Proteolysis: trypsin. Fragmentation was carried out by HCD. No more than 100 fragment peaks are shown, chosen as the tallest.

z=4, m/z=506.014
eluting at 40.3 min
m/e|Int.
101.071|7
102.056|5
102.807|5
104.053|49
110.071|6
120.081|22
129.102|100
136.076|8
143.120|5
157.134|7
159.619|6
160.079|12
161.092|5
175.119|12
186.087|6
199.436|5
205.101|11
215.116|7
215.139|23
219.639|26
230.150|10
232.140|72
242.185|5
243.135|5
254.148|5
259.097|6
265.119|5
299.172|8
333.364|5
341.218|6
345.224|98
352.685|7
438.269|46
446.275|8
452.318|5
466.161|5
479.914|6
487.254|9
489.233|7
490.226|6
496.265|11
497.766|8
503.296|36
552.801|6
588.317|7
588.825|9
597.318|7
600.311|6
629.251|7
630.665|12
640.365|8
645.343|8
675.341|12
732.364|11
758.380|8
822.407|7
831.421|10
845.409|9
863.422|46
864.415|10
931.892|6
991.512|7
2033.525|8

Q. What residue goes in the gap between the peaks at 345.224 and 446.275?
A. With a residue mass of 101.048, threonine (T) matches the gap of 101.051.

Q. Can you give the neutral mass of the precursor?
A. Multiplying (m/z − 1.00728) by 4 gives a neutral mass of 2020.027 Da.

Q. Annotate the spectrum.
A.
Imm-E	102.056
Imm-M	104.053
y1	175.119
int. NA	186.087
a2	205.101
y2-NH3	215.116
int. TL	215.139
int. TK	230.150
y2	232.140
int. LK	242.185
int. EL	243.135
int. LNA	299.172
y3	345.224
y4	446.275
y10-H2O 2+	487.254
b4	490.226
y10 2+	496.265
y5	503.296
y11 2+	552.801
y12 2+	588.317
y6-H2O	600.311
y18 3+	630.665
y13 2+	645.343
y7	675.341
b6	732.364
y8-H2O	758.380
y16-NH3 2+	822.407
y9-H2O	845.409
y9	863.422
y10	991.512

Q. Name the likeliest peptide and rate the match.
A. MTKEELNALKSTGDGTLGR [very strong, 99%]

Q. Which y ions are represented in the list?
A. y1, y2, y3, y4, y5, y7, y9, y10, y11, y12, y13 and y18.